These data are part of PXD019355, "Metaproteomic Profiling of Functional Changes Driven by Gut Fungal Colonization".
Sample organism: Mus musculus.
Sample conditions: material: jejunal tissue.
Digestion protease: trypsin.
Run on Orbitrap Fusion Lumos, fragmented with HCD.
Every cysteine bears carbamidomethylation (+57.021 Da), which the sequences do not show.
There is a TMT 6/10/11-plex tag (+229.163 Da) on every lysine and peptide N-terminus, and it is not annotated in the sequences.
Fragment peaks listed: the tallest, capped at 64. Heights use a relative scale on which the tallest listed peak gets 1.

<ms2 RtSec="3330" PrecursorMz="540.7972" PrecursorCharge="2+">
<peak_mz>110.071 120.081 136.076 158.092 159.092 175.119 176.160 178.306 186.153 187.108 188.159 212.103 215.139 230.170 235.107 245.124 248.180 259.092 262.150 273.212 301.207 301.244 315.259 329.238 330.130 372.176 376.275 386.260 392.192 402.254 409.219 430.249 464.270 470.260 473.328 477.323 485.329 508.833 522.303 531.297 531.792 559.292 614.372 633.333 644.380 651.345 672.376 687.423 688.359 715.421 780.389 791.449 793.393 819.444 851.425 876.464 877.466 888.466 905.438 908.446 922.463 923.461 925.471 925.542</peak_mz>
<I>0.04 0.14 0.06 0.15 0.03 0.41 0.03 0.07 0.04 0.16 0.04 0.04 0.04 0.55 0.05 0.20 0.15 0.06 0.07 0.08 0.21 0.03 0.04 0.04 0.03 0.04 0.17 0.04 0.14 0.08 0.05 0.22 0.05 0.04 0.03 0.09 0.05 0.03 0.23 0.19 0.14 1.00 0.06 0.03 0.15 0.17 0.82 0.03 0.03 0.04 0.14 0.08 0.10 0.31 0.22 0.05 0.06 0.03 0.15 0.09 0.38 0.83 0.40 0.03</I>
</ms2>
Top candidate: AEEIFSR - 0.98
Modified residues: only the fixed ones
Chemical formula: C45[13C]4H78N11[15N]O15
Mass error: -1.4 ppm
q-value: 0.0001
Measured neutral mass: 1079.580 Da
Residues the ladder does not order: none
Fragment assignments: 559.29 b3, 672.38 b4, 230.17 tag ion, 175.12 y1, 819.44 b5, 522.30 y4, 430.25 b2, 301.21 b1, 245.12 y2-NH3, 531.30 a3, 651.35 y5, 644.38 a4, 158.09 y1-NH3, 392.19 y3-NH3, 780.39 y6, 120.08 imm(F), 531.79 precursor-H2O(2+), 402.25 a2, 791.45 a5, 273.21 a1, 262.15 y2, 259.09 internal EE, 409.22 y3, 235.11 internal FS, 372.18 internal EEI, 888.47 b6-H2O, 633.33 y5-H2O